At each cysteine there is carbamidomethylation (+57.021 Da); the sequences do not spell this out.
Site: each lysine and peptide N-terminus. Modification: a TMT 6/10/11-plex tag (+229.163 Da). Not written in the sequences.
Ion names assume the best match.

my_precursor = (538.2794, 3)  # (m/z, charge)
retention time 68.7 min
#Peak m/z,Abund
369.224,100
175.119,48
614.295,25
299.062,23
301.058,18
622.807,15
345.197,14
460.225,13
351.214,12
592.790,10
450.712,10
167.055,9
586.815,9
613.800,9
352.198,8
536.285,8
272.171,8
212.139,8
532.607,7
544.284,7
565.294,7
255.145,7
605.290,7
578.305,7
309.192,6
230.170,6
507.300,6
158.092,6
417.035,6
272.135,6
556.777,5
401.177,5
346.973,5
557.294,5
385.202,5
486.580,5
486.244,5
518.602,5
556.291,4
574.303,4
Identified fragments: 369.224 y3; 175.119 y1; 614.295 b8-17^2; 622.807 b8^2; 345.197 b1; 460.225 b2; 351.214 y3-18; 613.800 b8-18^2; 352.198 y3-17; 272.171 y2; 532.607 precursor-17^3; 565.294 b7^2; 255.145 y2-17; 230.170 intact tag; 158.092 y1-17; 272.135 internal-DR; 556.777 b7-17^2; 401.177 internal-ERD; 385.202 y6^2; 556.291 b7-18^2
Proposed sequence: DDRVEERDPPR - 99%
Modified residues: only the fixed ones; Elemental formula: C63[13C]4H110N21[15N]O24; Calculated mass: 1611.8168 Da; Precursor error: -0.3 ppm; Share of listed intensity explained: 66%; Backbone bonds with an ion: 7 of 10

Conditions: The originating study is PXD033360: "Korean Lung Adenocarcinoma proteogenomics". Sample: Homo sapiens. Sample conditions: material: lung tissue; clinical group: never-smoker lung adenocarcinoma without EGFR or ALK alteration; extract: tryptic peptides, high-pH reversed-phase fraction, global proteome; fraction: 13. Digestion: trypsin. Mass spectrometer Q Exactive, fragmentation HCD.